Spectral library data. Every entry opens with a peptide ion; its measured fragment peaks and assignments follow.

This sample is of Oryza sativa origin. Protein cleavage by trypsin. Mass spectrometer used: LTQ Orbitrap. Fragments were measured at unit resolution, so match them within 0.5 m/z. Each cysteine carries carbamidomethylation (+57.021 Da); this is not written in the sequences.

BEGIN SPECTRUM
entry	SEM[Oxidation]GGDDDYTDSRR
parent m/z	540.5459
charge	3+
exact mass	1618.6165
mz 189.2 intens 2;
mz 217.0 intens 3 "b2";
mz 364.1 intens 2 "b3";
mz 399.3 intens 4 "y6^2+";
mz 447.3 intens 3;
mz 457.1 intens 2;
mz 468.8 intens 25 "y12^3+";
mz 487.4 intens 1;
mz 501.5 intens 2;
mz 505.5 intens 1;
mz 507.0 intens 1;
mz 511.6 intens 2;
mz 513.3 intens 3;
mz 514.4 intens 4 "y8^2+";
mz 519.5 intens 10;
mz 522.1 intens 1;
mz 522.8 intens 18;
mz 528.6 intens 2;
mz 571.8 intens 1;
mz 600.2 intens 5 "y10^2+";
mz 600.9 intens 2;
mz 628.9 intens 53 "y11^2+";
mz 670.4 intens 3;
mz 693.6 intens 1;
mz 702.4 intens 100 "y12^2+"
END SPECTRUM
Assignment confidence: near certain

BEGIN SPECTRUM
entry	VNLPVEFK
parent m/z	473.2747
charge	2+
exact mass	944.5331
mz 147.1 intens 3 "y1";
mz 169.1 intens 2;
mz 197.1 intens 5 "b2-NH3";
mz 214.0 intens 36 "b2";
mz 235.3 intens 2;
mz 252.2 intens 1;
mz 273.4 intens 1;
mz 282.3 intens 2;
mz 294.2 intens 12 "y2";
mz 298.1 intens 1;
mz 299.0 intens 3;
mz 309.2 intens 3 "b3-H2O";
mz 312.0 intens 2;
mz 324.2 intens 13;
mz 326.3 intens 2;
mz 327.2 intens 20 "b3";
mz 358.4 intens 2;
mz 364.1 intens 1;
mz 366.8 intens 3 "y6^2+";
mz 374.1 intens 2;
mz 388.2 intens 5;
mz 401.4 intens 4;
mz 405.4 intens 1;
mz 413.8 intens 2;
mz 423.2 intens 4 "y3";
mz 441.8 intens 1;
mz 455.3 intens 8;
mz 456.3 intens 6;
mz 464.8 intens 35;
mz 465.8 intens 4;
mz 520.8 intens 2;
mz 522.4 intens 6 "y4";
mz 523.3 intens 2;
mz 532.1 intens 2;
mz 533.3 intens 1;
mz 553.8 intens 1;
mz 617.1 intens 2;
mz 618.7 intens 16;
mz 619.4 intens 100 "y5";
mz 620.3 intens 2 "y5 isotope";
mz 628.5 intens 1;
mz 635.2 intens 7 "b6-NH3";
mz 652.1 intens 9 "b6";
mz 657.6 intens 1;
mz 716.5 intens 2;
mz 732.4 intens 73 "y6";
mz 746.1 intens 1;
mz 746.9 intens 3;
mz 781.9 intens 3;
mz 799.3 intens 1;
mz 829.6 intens 2;
mz 846.4 intens 10 "y7"
END SPECTRUM
Assignment confidence: near certain

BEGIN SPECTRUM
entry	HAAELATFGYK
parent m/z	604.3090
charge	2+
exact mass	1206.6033
mz 181.1 intens 7 "a2";
mz 209.0 intens 38 "b2";
mz 210.2 intens 8;
mz 262.2 intens 16 "b3-H2O";
mz 278.4 intens 3;
mz 279.9 intens 6 "b3";
mz 310.3 intens 5 "y2";
mz 317.5 intens 4;
mz 326.2 intens 3;
mz 340.0 intens 4;
mz 349.6 intens 3;
mz 360.4 intens 5;
mz 367.4 intens 9 "y3";
mz 371.1 intens 4;
mz 391.0 intens 3;
mz 409.2 intens 4 "b4";
mz 410.5 intens 5;
mz 426.8 intens 6;
mz 447.7 intens 5;
mz 482.6 intens 7;
mz 514.1 intens 5 "y4";
mz 514.8 intens 3;
mz 522.8 intens 16;
mz 524.6 intens 3;
mz 541.4 intens 7;
mz 568.3 intens 3;
mz 586.4 intens 10;
mz 587.1 intens 6;
mz 593.3 intens 5 "b6";
mz 595.5 intens 97 "precursor-H2O^2+";
mz 596.9 intens 5;
mz 623.3 intens 3;
mz 625.2 intens 9;
mz 627.6 intens 5;
mz 645.1 intens 3;
mz 670.8 intens 3;
mz 676.3 intens 3 "b7-H2O";
mz 686.3 intens 15 "y6";
mz 708.0 intens 2;
mz 762.2 intens 9;
mz 769.9 intens 5;
mz 799.4 intens 22 "y7";
mz 800.6 intens 9;
mz 820.5 intens 3;
mz 826.6 intens 4;
mz 841.4 intens 3 "b8";
mz 844.9 intens 2;
mz 875.6 intens 7;
mz 898.5 intens 10 "b9";
mz 928.2 intens 31 "y8";
mz 929.2 intens 8 "y8 isotope";
mz 981.8 intens 3;
mz 998.7 intens 5;
mz 999.4 intens 100 "y9";
mz 1000.5 intens 52 "y9 isotope";
mz 1033.3 intens 5;
mz 1034.5 intens 3;
mz 1061.2 intens 9 "b10";
mz 1062.0 intens 6;
mz 1062.7 intens 3;
mz 1070.4 intens 38 "y10";
mz 1071.5 intens 9 "y10 isotope";
mz 1080.6 intens 3;
mz 1209.4 intens 4
END SPECTRUM
Assignment confidence: near certain

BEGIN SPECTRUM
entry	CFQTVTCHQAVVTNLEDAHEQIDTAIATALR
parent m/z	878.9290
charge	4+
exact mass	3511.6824
mz 460.2 intens 27 "y4";
mz 531.3 intens 47 "y5";
mz 617.2 intens 26 "b10^2+ or y17-H2O^3+";
mz 626.3 intens 14 "y6-H2O";
mz 644.3 intens 70 "y6";
mz 666.7 intens 46 "b11^2+";
mz 716.3 intens 20 "b12^2+";
mz 720.3 intens 16 "b6-NH3 or y13^2+";
mz 721.8 intens 23;
mz 755.3 intens 24;
mz 766.7 intens 14;
mz 816.6 intens 14 "y8";
mz 824.0 intens 29 "b14^2+ or b21^3+";
mz 857.0 intens 15;
mz 861.0 intens 30;
mz 861.9 intens 14;
mz 865.9 intens 23;
mz 868.4 intens 14;
mz 899.8 intens 15;
mz 920.8 intens 19;
mz 921.7 intens 27;
mz 927.6 intens 57;
mz 931.6 intens 15 "y9";
mz 933.3 intens 57;
mz 934.0 intens 31 "y17^2+";
mz 937.5 intens 17;
mz 944.8 intens 21 "b16^2+";
mz 951.2 intens 95;
mz 954.0 intens 44;
mz 957.0 intens 29;
mz 959.9 intens 77 "y26^3+";
mz 981.6 intens 24;
mz 991.0 intens 41 "y18^2+";
mz 992.9 intens 20;
mz 994.7 intens 44;
mz 1018.7 intens 56 "b27^3+";
mz 1020.6 intens 28;
mz 1026.5 intens 55 "y28^3+ or y10-H2O";
mz 1032.5 intens 30;
mz 1041.6 intens 100 "y19^2+";
mz 1045.8 intens 21;
mz 1052.1 intens 26;
mz 1057.3 intens 26;
mz 1063.4 intens 86;
mz 1069.3 intens 51 "y29^3+";
mz 1070.0 intens 31;
mz 1073.2 intens 15;
mz 1075.9 intens 27;
mz 1081.9 intens 17;
mz 1090.9 intens 49 "y20^2+";
mz 1091.6 intens 26;
mz 1113.5 intens 33;
mz 1131.7 intens 22 "y21-H2O^2+";
mz 1140.4 intens 37 "y21^2+";
mz 1141.3 intens 19;
mz 1142.3 intens 17;
mz 1176.3 intens 16 "y22^2+";
mz 1234.8 intens 21;
mz 1235.4 intens 15 "b21^2+";
mz 1256.4 intens 19;
mz 1291.5 intens 20 "b22^2+";
mz 1349.1 intens 25 "b23^2+";
mz 1426.7 intens 15;
mz 1435.3 intens 34 "b25^2+"
END SPECTRUM
Assignment confidence: near certain